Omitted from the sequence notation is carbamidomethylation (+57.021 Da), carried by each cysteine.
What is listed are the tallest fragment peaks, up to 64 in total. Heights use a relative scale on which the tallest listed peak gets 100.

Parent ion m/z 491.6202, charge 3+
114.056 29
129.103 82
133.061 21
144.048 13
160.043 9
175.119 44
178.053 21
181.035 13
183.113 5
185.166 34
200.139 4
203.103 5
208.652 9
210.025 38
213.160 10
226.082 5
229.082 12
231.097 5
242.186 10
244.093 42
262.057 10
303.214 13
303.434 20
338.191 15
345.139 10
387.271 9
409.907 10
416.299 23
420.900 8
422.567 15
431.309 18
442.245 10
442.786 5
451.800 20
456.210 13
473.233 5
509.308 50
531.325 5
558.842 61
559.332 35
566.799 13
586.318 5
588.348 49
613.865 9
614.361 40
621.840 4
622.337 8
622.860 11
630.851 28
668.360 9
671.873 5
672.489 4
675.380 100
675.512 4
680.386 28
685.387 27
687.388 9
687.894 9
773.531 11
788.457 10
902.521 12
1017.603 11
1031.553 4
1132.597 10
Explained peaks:
175.119  y1
185.166  a2
200.139  y3-NH3++
208.652  y3++
213.160  b2
303.214  y2
338.191  y6++
345.139  int TEN
416.299  y3
420.900  y11+++
473.233  int KTEN
531.325  y4
566.799  y10++
588.348  y5
621.840  y11-H2O++
622.337  y11-NH3++
630.851  y11++
668.360  b6-NH3
675.380  y6
685.387  b6
687.388  y12++
687.894  y12++ iso1
788.457  y7
902.521  y8
1031.553  y9
1132.597  y10
Matches:
1. VLKTENISGDIKR (0.99)
Chemical formula: C63H113N19O21 | Theoretical neutral mass: 1471.8358 Da | Error: +2.0 ppm | Share of listed intensity explained: 40% | Bonds covered: 12 of 12 | From protein: Exosome complex component 10 homolog (Dvir\GJ23053, B4M173) | Neutral mass: 1471.839 Da

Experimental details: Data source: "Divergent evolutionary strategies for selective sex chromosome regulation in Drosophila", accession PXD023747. The sample derives from Drosophila virilis. FLAG pull-down; on-bead trypsin digestion, reduction, alkylation, desalting; Ultimate 3000 nanoLC, 15 cm ReproSil C18-AQ column, 50-min acetonitrile gradient; Q Exactive HF, data-dependent top-10 acquisition, label-free. The sample: treatment: FLAG-only control pull-down; extract: anti-FLAG affinity purification, on-bead tryptic digest. Proteolysis was carried out with trypsin. Data were collected with HCD fragmentation on Q Exactive HF.